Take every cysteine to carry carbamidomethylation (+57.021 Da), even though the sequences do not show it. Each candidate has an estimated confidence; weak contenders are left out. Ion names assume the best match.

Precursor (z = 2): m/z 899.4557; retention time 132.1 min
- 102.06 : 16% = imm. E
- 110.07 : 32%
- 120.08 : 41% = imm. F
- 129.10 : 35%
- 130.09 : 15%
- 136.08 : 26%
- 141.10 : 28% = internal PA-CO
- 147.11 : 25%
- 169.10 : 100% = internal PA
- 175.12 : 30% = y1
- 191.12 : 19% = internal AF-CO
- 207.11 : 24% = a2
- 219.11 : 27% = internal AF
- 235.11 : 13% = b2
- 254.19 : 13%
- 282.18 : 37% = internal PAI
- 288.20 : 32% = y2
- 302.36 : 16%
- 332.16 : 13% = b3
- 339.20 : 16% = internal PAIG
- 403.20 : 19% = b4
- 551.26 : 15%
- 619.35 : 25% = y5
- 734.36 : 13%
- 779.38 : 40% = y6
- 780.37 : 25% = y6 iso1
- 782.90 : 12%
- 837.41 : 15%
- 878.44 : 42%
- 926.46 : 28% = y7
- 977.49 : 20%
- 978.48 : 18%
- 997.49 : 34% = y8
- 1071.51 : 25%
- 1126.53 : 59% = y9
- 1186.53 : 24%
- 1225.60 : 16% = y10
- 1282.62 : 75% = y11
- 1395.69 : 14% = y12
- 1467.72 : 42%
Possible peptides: {"SFPAIGVEAFCPSFLR": "very strong"}
Mods: only the fixed ones
Chemical formula: C84H124N20O22S
Calculated monoisotopic mass: 1796.8920 Da
Precursor error: +2.7 ppm
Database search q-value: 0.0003
Order not fixed by the main ion series: S1-F2, P12-F14

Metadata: Species listed for the study: Mus musculus and Rattus norvegicus. Sample conditions: material: brain membrane fraction; treatment: none (input membranes); method: Q Exactive HF-X, HCD top25. The digesting enzyme was trypsin. Fragmented using HCD.